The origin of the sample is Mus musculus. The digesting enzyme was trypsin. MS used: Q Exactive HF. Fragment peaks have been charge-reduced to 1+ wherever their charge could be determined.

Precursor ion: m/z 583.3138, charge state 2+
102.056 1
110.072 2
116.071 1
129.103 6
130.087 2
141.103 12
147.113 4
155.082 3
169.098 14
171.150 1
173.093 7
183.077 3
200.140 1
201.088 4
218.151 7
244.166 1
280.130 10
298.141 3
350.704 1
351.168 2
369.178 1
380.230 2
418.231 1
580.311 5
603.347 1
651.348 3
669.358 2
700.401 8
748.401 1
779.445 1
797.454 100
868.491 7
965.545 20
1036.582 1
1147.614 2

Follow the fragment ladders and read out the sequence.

For precursor m/z 583.3138 and charge 2+: neutral mass 1164.613 Da.

The y ladder begins at 19.018 (water plus a proton) and is read from the C-terminus:
y1 147.113: +128.095 = K
y2 218.151: +71.038 = A
y4 418.231: +200.080 = perhaps A + E (order unknown)
y5 603.347: +185.116 = K(+57.02)
y6 700.401: +97.054 = P
y7 797.454: +97.053 = P
y8 868.491: +71.037 = A
y9 965.545: +97.054 = P
y10 1036.582: +71.037 = A
Between the last y ion and the whole peptide (MH+): 129.04 = E

In the b series, reading runs from the N-terminus and begins at a proton (1.007):
b2 201.088: +200.081 = perhaps A + E (order unknown)
b3 298.141: +97.053 = P
b4 369.178: +71.037 = A
b? 748.401: +379.223 = a gap that this step does not resolve

These singly charged ions give only part of the sequence: EAPAPPK(cam)[gap 200.080]AK.

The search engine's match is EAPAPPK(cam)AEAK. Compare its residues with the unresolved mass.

The gap of 200.080 is AE, calculated 200.080.
Whole peptide: calculated 1164.614 Da, measured 1164.613.

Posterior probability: 90%
Identified fragments:
- y1, 147.11
- y2, 218.15
- y4, 418.23
- y5, 603.35
- y6, 700.40
- y6(2+), 350.70
- y7, 797.45
- y8, 868.49
- y9, 965.55
- y10, 1036.58
- b2, 201.09
- b3, 298.14
- b4, 369.18
- b7, 748.40
- y1-H2O, 129.10
- y1-NH3, 130.09
- y2-H2O, 200.14
- y7-H2O, 779.45
- b2-H2O, 183.08
- b3-H2O, 280.13
- b4-H2O, 351.17
- a1, 102.06
- a2, 173.09
- int. AP-CO, 141.10
- int. AP, 169.10
- int. PPK(cam), 380.23
- int. PPK(cam)AE, 580.31
- int. PPK(cam)AEA, 651.35